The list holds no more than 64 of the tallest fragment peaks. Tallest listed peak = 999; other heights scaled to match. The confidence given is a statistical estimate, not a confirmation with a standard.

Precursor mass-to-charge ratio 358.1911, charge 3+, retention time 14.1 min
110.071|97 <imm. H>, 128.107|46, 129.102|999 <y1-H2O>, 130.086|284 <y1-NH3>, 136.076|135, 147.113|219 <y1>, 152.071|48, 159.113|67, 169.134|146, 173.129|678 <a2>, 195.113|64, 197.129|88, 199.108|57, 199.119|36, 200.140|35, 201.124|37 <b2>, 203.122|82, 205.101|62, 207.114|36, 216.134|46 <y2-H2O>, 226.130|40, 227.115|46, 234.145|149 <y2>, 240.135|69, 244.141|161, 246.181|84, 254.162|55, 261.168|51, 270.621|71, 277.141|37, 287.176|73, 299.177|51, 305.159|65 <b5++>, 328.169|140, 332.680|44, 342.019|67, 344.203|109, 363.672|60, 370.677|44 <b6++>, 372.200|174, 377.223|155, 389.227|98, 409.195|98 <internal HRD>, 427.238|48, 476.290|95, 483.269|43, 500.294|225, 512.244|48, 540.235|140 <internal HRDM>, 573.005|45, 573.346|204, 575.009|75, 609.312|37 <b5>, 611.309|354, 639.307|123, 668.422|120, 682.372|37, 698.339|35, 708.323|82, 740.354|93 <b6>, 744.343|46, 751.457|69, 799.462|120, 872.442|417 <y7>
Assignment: SIHRDMVSK
Reliability: confident
PTMs: none; Molecular formula: C44H77N15O14S; Intensity explained: 44%; Bonds covered: 5 of 8; Protein: Kelch-like protein 25 (KLHL25, Q9H0H3); Position in protein: 453-461; Species: Homo sapiens
Further peaks fit a co-eluting peptide: RSQKPVMVK (3+), giving b2 244.141, y2 246.181, b3 372.200, y3 377.223, y4 476.290, b4 500.294, y5 573.346

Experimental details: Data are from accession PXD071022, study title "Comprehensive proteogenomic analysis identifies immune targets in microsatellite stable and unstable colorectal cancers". Source organism: Homo sapiens. These are peptides measured without any protease digest. These spectra were measured on Orbitrap Ascend.